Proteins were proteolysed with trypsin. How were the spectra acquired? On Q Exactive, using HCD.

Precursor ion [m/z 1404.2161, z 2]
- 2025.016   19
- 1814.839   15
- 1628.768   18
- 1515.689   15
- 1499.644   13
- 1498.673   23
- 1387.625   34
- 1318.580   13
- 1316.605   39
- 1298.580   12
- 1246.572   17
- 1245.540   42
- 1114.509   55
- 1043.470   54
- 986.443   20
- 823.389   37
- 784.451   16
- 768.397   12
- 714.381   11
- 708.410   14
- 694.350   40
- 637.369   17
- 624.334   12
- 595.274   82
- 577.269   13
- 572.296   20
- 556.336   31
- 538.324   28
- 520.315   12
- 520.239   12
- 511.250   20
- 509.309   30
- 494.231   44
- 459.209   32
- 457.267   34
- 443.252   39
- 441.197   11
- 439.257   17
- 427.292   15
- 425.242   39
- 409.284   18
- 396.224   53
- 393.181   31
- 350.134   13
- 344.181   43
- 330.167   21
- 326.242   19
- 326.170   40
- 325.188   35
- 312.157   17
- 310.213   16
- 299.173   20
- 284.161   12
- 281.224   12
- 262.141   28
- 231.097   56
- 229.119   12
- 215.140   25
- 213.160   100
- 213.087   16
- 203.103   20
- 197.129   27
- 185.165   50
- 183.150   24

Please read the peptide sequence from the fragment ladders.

The precursor is at m/z 1404.2161, its charge is 2+, and its neutral mass is 2806.418 Da.

y series read C-terminus first; origin at water plus a proton (19.018):
y2 262.141: +243.123 = a gap that could be D + K, or R + S
y3 393.181: +131.040 = M
y4 494.231: +101.050 = T
y5 595.274: +101.043 = T
y6 694.350: +99.076 = V
y7 823.389: +129.039 = E
y8 986.443: +163.054 = Y
y9 1043.470: +57.027 = G
y10 1114.509: +71.039 = A
y11 1245.540: +131.031 = M
y13 1387.625: +142.085 = maybe A + A
y14 1515.689: +128.064 = Q
y15 1628.768: +113.079 = L/I
Beyond the last y ion, up to the whole peptide (MH+): 1178.66 = a gap, left open

b fragments, read from the N-terminus, starting with one proton (1.007):
b2 213.160: +212.153 = a gap that could be L/I + V
b3 326.242: +113.082 = L/I
b4 427.292: +101.050 = T
b5 556.336: +129.044 = E
b7 784.451: +228.115 = a gap that could be D + L/I, or E + V

The complement of y 1628.768 lies 395.21 from b 784.451: a gap, left open

These singly charged ions give only part of the sequence: <gap 212.153>LTE<gap 228.115><gap 395.21>LQ<gap 142.085>MAGYEVTTM<gap 243.123>. Mass does not tell L from I, so L stands for either.

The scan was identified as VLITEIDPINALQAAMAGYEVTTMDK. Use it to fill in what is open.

212.153: VL, 212.152 by calculation
228.115: ID, 228.111 by calculation
395.21: PINA, 395.217 by calculation
142.085: AA, 142.074 by calculation
243.123: DK, 243.122 by calculation
Total: 2806.413 Da calculated, 2806.418 Da from the precursor.

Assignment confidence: 99%
Fragment matches:
262.141,y2
393.181,y3
494.231,y4
595.274,y5
694.350,y6
823.389,y7
986.443,y8
1043.470,y9
1114.509,y10
1245.540,y11
1316.605,y12
1387.625,y13
1515.689,y14
1628.768,y15
213.160,b2
326.242,b3
427.292,b4
556.336,b5
784.451,b7
577.269,y5-18
1298.580,y12-18
1498.673,y14-17
409.284,b4-18
538.324,b5-18
185.165,a2
197.129,int(IT-18)
203.103,int(TT)
213.087,int(DP)
215.140,int(IT)
229.119,int(ID)
231.097,int(TE)
299.173,int(INA)
312.157,int(EVT-18)
325.188,int(PIN)
326.170,int(IDP)
330.167,int(EVT)
344.181,int(ITE)
350.134,int(GYE)
396.224,int(PINA)
439.257,int(IDPI)
457.267,int(LITE)
459.209,int(TEID)
509.309,int(PINAL)
637.369,int(PINALQ)